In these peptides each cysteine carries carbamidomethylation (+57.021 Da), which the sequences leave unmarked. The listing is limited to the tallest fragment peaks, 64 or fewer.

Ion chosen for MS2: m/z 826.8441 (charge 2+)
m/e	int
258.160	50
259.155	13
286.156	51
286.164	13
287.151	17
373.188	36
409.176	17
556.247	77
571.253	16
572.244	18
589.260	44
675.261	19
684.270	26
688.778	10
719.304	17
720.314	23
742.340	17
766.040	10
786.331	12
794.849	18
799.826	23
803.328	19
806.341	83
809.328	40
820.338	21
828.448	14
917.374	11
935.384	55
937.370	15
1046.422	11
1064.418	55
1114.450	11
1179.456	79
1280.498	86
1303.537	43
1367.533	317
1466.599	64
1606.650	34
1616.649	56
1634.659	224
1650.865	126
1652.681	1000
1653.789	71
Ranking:
1. WVSTDEESYFM(+15.99)DK (99%)
Error: +1.5 ppm | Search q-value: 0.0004 | Order taken from the database: M11-K13
Matched peaks: 258.16 [a2], 286.16 [b2], 373.19 [b3], 409.18 [y3], 556.25 [y4], 571.25 [b5-H2O], 589.26 [b5], 675.26 [y11-H2O++], 684.27 [y11++], 719.30 [y5], 742.34 [y6-CH4SO], 794.85 [prec-CH4SO++], 806.34 [y6], 917.37 [y7-H2O], 935.38 [y7], 1046.42 [y8-H2O], 1064.42 [y8], 1179.46 [y9], 1280.50 [y10], 1303.54 [y11-CH4SO], 1367.53 [y11], 1466.60 [y12], 1652.68 [prec]

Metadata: Sample details: organism: Oncorhynchus mykiss. Proteolysis: trypsin. Mass spectrometer used: timsTOF Pro.